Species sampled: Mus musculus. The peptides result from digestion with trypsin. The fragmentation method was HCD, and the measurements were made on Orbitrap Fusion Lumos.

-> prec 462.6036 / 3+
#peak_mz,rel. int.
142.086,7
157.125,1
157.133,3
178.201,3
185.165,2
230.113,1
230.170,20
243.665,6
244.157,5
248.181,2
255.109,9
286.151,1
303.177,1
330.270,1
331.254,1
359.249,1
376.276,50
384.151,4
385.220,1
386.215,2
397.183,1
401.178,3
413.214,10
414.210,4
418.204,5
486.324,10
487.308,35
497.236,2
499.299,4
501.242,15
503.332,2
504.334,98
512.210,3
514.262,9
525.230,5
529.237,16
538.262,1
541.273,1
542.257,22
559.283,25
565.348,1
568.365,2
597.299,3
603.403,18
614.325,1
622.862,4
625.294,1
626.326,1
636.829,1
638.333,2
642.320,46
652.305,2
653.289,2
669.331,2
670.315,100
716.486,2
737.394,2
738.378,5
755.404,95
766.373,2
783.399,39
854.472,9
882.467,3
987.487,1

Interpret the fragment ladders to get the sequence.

Taking the precursor at m/z 462.6036 with its charge of 3+, we get a neutral mass of 1384.789 Da.

y ions: C-terminus first, starting mass water plus a proton (19.018):
y1 376.276: +357.258 = K(+229.16)
y2 504.334: +128.058 = Q
y3 603.403: +99.069 = V
y4 716.486: +113.083 = L/I
Mass difference, last y ion to MH+: 669.31 = an open gap

The b ladder begins at 1.007 (a proton) and is read from the N-terminus:
b1 142.086: +141.079 = V with the terminal +42.01
b3 413.214: +271.128 = possibly D + R
b4 542.257: +129.043 = E
b5 670.315: +128.058 = Q
b6 783.399: +113.084 = L/I
b7 882.467: +99.068 = V
Between the last b ion and the whole peptide (MH+ - H2O): 485.32 = possibly K(+229.16) + Q

Putting the steps together: (ac)-V[271.128]EQLVQK(tmt). This is not a full sequence. Any L could be I.

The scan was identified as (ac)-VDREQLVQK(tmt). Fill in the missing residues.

DR weighs 271.128, for the gap of 271.128.
Its calculated mass is 1384.788 Da, and the precursor gives 1384.789.

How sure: confident
Annotated peaks:
b5	670.32
y2	504.33
a6	755.40
y1	376.28
a5	642.32
b6	783.40
y2-NH3	487.31
b4	542.26
tag ion	230.17
y3	603.40
int(DREQ)	529.24
y2-H2O	486.32
b3	413.21
a4	514.26
a7	854.47
b1	142.09
y2-NH3^2	244.16
b4-NH3	525.23
y8^2	622.86
int(REQ)	414.21
b7	882.47
int(DRE)	401.18
b6-NH3	766.37
y4	716.49
b5-H2O	652.31
b5-NH3	653.29
int(RE)	286.15
y7^2	565.35
a3	385.22
y1-NH3	359.25